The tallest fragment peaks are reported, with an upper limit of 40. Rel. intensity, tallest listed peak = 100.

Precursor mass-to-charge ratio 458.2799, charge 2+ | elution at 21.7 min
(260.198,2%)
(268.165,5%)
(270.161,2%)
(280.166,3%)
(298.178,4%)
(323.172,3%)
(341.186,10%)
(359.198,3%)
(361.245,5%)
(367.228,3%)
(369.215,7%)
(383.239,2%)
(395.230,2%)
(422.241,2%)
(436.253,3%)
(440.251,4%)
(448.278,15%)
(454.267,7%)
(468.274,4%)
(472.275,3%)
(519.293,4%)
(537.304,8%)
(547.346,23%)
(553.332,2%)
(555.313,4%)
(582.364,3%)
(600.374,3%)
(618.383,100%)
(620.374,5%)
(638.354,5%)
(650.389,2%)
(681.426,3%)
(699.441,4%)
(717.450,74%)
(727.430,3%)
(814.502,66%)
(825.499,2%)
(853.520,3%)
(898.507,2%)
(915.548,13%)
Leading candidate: TPVAVSTIK
Reliability: near certain, 99%
Modifications: none
Formula: C41H74N10O13
Monoisotopic mass: 914.5437 Da
Error: +1.7 ppm
Bond coverage: 7 of 8
Fragment ions: 618.38 [y_6] | 717.45 [y_7] | 814.50 [y_8] | 547.35 [y_5] | 448.28 [y_4] | 915.55 [prec] | 537.30 [b_6-H2O] | 454.27 [internal PVAVS] | 369.22 [b_4] | 361.25 [y_3] | 268.17 [internal PVA] | 638.35 [b_7-H2O] | 298.18 [b_3] | 555.31 [b_6] | 699.44 [y_7-H2O] | 468.27 [b_5] | 600.37 [y_6-H2O] | 280.17 [b_3-H2O] | 260.20 [y_2]

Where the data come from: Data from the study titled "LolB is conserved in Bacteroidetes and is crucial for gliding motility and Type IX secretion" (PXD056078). Sample source (organism): Flavobacterium johnsoniae. Digested with trypsin. Instrument: timsTOF Pro.